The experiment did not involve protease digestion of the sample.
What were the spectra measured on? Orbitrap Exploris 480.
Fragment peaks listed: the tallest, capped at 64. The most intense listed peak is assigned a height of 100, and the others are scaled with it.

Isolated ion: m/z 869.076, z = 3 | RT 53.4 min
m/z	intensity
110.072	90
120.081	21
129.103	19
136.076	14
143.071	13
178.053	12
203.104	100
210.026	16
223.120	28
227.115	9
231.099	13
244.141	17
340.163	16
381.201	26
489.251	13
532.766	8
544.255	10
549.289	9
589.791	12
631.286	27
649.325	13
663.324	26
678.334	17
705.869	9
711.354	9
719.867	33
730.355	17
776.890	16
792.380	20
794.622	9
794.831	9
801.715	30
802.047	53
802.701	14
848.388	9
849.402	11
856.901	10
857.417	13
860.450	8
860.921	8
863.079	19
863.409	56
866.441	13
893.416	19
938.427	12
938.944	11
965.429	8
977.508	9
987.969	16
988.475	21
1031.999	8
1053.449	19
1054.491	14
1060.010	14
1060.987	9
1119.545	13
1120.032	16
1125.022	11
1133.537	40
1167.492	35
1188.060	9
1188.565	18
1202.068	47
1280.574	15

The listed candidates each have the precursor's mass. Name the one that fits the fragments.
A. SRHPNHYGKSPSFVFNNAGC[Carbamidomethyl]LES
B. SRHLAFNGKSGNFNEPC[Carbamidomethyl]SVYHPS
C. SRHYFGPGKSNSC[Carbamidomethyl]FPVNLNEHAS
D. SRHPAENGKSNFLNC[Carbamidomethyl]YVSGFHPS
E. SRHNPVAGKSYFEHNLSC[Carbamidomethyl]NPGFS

D (SRHPAENGKSNFLNC[Carbamidomethyl]YVSGFHPS).

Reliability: 99%
Fragment ions: y2 (203.104); immonium H (110.072); p-NH3+++ (863.409); b21++ (1202.068); b20++ (1133.537); y10 (1167.492); b13++ (719.867); y6 (631.286); b3 (381.201); b12++ (663.324); b17++ isotope (988.475); immonium F (120.081); b7 (792.380); y9 (1053.449); y8 (893.416); p-H2O+++ (863.079); b2 (244.141); b6 (678.334); y7 (730.355); y3 (340.163); b14++ (776.890); b17++ (987.969); y11 (1280.574); immonium Y (136.076); b19++ (1060.010); b9++ (489.251); b16++ (938.427); b11++ (589.791); b8 (849.402); b20-NH3++ (1125.022); b15++ (856.901); y5 (544.255); b2-NH3 (227.115); b9 (977.508); b13-NH3++ (711.354); b5 (549.289); b15-NH3++ (848.388); b10++ (532.766)